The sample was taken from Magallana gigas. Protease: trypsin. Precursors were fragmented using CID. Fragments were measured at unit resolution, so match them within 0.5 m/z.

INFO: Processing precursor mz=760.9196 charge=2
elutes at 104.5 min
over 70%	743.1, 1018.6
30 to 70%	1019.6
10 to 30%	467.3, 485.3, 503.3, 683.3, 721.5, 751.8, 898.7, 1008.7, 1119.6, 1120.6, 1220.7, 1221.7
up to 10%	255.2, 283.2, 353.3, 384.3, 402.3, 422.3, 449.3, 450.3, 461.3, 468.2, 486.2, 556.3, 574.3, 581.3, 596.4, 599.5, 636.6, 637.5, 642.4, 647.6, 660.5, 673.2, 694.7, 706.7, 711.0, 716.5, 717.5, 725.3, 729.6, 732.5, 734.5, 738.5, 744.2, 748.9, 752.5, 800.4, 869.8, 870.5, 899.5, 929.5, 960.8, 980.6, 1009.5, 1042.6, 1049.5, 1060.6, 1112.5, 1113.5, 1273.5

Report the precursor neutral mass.
Evaluating 2 × (m/z − 1.00728) gives 1519.825 Da.

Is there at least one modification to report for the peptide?
No, nothing to report.

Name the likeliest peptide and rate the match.
GGSVTTPSLFISNLK [0.99]

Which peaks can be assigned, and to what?
- b4-H2O, 283.2
- b5-H2O, 384.3
- b5, 402.3
- b6-H2O, 485.3
- b6, 503.3
- y5-H2O, 556.3
- y5, 574.3
- y12²⁺, 660.5
- y6, 721.5
- y14²⁺, 732.5
- prec-H2O²⁺, 751.8
- b9, 800.4
- b10-H2O, 929.5
- y9, 1018.6
- y9 M+1, 1019.6
- b11-H2O, 1042.6
- b11, 1060.6
- y10, 1119.6
- y10 M+1, 1120.6
- y11, 1220.7
- y11 M+1, 1221.7

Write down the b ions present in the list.
b5, b6, b9 and b11.

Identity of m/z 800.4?
Assignment for m/z 800.4: b9, i.e. the first 9 residues (GGSVTTPSL), charge 1+.

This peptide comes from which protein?
Hemicentin-1 (A0A8W8JEA8), residues 450 to 464 (shared; other genes: 1).